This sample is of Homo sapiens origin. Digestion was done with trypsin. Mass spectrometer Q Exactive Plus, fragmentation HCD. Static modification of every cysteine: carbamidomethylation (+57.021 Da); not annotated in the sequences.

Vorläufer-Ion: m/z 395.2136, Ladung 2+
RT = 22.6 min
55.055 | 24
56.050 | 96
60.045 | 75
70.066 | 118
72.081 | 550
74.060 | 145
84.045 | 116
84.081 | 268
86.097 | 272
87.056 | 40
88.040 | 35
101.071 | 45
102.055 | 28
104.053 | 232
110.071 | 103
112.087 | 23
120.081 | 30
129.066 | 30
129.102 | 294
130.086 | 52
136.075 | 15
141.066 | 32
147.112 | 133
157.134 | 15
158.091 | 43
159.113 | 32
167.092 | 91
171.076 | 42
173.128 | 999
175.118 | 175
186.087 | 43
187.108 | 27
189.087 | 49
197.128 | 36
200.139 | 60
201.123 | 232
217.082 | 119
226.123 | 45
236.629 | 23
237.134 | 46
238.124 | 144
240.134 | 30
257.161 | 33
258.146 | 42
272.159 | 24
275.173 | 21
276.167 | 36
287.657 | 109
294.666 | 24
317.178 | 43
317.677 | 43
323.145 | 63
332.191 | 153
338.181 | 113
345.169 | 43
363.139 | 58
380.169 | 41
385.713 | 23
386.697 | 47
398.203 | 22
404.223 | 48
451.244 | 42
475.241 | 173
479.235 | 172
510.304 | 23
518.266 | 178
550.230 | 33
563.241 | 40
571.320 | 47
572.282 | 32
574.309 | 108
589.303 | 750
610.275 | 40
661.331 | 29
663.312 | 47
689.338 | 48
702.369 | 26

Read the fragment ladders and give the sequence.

Neutral mass 788.413 Da (precursor m/z 395.2136, 2+).

Here is the y series, read from the C-terminus and starting from water plus a proton (19.018):
y1 175.118: +156.100 = R
y2 276.167: +101.049 = T
y3 404.223: +128.056 = Q
y4 518.266: +114.043 = N
y5 589.303: +71.037 = A
MH+ - last y ion: 200.12 = a gap (could be L/I + S, or T + V, in either order)

Series: b; read from: N-terminus; start: a proton (1.007):
b2 201.123: +200.116 = a gap (could be L/I + S, or T + V, in either order)
b3 272.159: +71.036 = A

What the steps support is <200.116>ANQTR; they leave the rest open.

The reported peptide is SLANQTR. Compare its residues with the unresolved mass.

200.116 Da is SL, whose residues add up to 200.116.
Its calculated mass is 788.414 Da, and the precursor gives 788.413.

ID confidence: 95%
Assigned peaks: 60.045 is a1 | 74.060 is Imm-T | 84.045 is Imm-Q-NH3 | 86.097 is Imm-L/I | 87.056 is Imm-N | 101.071 is Imm-Q | 112.087 is Imm-R-NH3 | 158.091 is y1-NH3 | 173.128 is a2 | 175.118 is y1 | 201.123 is b2 | 272.159 is b3 | 276.167 is y2 | 386.697 is parent-NH3^2+ | 404.223 is y3 | 518.266 is y4 | 572.282 is y5-NH3 | 589.303 is y5